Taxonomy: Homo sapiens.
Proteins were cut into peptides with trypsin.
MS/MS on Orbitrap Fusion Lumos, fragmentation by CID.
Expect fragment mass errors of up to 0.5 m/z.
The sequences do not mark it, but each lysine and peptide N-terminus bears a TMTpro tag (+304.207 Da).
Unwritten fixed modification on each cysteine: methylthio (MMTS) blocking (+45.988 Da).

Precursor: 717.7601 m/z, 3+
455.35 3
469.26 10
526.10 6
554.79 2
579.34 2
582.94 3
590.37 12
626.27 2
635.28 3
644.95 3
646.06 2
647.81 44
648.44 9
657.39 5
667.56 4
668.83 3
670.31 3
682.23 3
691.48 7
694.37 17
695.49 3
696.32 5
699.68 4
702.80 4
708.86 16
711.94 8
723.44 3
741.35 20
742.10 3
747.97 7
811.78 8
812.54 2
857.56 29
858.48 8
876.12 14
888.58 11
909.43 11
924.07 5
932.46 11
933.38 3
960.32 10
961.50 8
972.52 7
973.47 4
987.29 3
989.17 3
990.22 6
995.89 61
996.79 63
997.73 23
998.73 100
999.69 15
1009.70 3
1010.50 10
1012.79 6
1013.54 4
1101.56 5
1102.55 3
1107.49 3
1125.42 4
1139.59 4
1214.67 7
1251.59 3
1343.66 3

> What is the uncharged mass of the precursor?
The neutral mass is 2150.258 Da, from (m/z − 1.00728) × 3.

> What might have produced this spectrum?
AKELEDSLQQLLR (0.99)

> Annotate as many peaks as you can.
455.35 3 ?
469.26 10 b3 2+
526.10 6 ?
554.79 2 ?
579.34 2 ?
582.94 3 ?
590.37 12 b5 2+
626.27 2 ?
635.28 3 ?
644.95 3 ?
646.06 2 ?
647.81 44 b6 2+
648.44 9 ?
657.39 5 y5
667.56 4 ?
668.83 3 ?
670.31 3 ?
682.23 3 ?
691.48 7 b7 2+
694.37 17 ?
695.49 3 ?
696.32 5 ?
699.68 4 ?
702.80 4 ?
708.86 16 ?
711.94 8 ?
723.44 3 ?
741.35 20 ?
742.10 3 ?
747.97 7 b8 2+
811.78 8 ?
812.54 2 ?
857.56 29 y7
858.48 8 y7 13C
876.12 14 b10 2+
888.58 11 y12 2+
909.43 11 a3
924.07 5 ?
932.46 11 b11 2+
933.38 3 ?
960.32 10 ?
961.50 8 ?
972.52 7 y8
973.47 4 y8 13C
987.29 3 ?
989.17 3 b12 2+
990.22 6 ?
995.89 61 ?
996.79 63 ?
997.73 23 ?
998.73 100 ?
999.69 15 ?
1009.70 3 ?
1010.50 10 ?
1012.79 6 ?
1013.54 4 ?
1101.56 5 y9
1102.55 3 y9 13C
1107.49 3 ?
1125.42 4 ?
1139.59 4 ?
1214.67 7 y10
1251.59 3 ?
1343.66 3 y11